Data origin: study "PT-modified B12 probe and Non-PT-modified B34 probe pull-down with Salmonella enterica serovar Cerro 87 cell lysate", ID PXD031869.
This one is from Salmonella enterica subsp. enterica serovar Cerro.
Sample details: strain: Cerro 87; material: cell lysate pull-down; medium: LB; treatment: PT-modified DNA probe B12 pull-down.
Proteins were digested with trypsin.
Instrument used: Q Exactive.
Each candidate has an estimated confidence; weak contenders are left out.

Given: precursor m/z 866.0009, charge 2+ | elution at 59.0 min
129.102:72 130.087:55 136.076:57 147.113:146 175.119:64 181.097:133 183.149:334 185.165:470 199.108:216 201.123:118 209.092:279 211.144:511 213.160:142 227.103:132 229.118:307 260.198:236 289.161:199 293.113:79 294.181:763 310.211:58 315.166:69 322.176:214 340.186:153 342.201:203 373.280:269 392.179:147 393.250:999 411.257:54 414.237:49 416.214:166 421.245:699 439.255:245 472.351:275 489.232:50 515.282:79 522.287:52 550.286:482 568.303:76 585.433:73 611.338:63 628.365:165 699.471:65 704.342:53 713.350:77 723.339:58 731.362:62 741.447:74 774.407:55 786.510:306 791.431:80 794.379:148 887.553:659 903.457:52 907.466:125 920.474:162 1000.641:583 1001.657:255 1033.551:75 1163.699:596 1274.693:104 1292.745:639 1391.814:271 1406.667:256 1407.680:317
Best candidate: EPIVEYLTSNIVLLK 99%
Elemental formula: C81H135N17O24
Calculated monoisotopic mass: 1729.9866 Da
Observed mass: 1729.987 Da
Peak identities:
| m/z | ion |
|---|---|
| 129.102 | y1-H2O |
| 130.087 | y1-NH3 |
| 136.076 | Imm-Y |
| 147.113 | y1 |
| 183.149 | int. PI-CO |
| 185.165 | int. IV-CO |
| 199.108 | a2 |
| 201.123 | int. VE-CO |
| 209.092 | b2-H2O |
| 211.144 | int. PI |
| 213.160 | int. IV |
| 227.103 | b2 |
| 229.118 | int. VE |
| 260.198 | y2 |
| 293.113 | int. EY |
| 310.211 | int. PIV |
| 315.166 | int. SNI |
| 322.176 | b3-H2O |
| 340.186 | b3 |
| 342.201 | int. IVE |
| 373.280 | y3 |
| 392.179 | int. VEY |
| 414.237 | int. SNIV |
| 416.214 | int. LTSN |
| 421.245 | b4-H2O |
| 439.255 | b4 |
| 472.351 | y4 |
| 550.286 | b5-H2O |
| 568.303 | b5 |
| 585.433 | y5 |
| 699.471 | y6 |
| 713.350 | b6-H2O |
| 731.362 | b6 |
| 786.510 | y7 |
| 887.553 | y8 |
| 1000.641 | y9 |
| 1163.699 | y10 |
| 1292.745 | y11 |
| 1391.814 | y12 |